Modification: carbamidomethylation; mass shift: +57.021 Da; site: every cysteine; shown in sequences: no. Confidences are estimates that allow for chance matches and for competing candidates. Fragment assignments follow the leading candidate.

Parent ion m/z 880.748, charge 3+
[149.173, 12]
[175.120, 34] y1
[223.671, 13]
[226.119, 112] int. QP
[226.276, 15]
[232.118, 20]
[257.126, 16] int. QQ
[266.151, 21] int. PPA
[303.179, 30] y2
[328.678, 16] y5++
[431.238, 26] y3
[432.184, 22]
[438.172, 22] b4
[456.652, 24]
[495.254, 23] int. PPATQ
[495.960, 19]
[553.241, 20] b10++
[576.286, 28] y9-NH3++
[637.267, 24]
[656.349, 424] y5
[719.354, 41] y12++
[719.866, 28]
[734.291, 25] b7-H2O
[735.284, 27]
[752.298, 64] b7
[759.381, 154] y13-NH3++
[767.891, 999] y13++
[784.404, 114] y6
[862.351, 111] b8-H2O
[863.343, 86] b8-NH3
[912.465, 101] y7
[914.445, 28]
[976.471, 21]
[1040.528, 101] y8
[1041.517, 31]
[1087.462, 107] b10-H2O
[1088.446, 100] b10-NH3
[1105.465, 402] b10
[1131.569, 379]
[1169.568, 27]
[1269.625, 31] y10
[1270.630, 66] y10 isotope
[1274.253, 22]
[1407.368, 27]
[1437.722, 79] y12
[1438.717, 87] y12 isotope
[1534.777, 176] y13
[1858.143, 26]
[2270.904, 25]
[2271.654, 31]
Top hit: ENGHGEQQPQPPATQQQQPQQQR isolated at M+1
Certainty: strong
Mods: none | Calculated mass: 2638.2233 Da | Explained intensity: 82% | Source protein: Heterogeneous nuclear ribonucleoprotein U (HNRNPU, Q00839) | Position in protein: 155-177 | Organism: Homo sapiens | Measured neutral mass: 2639.222 Da (M+1 peak)

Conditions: The origin of the sample is Homo sapiens. Experimental condition: run type: fraction series; strain: Jurkat; material: cell lysate; extract: ubiquitinated peptides (COFRADIC enrichment); method: Q Exactive. Fragmented by HCD.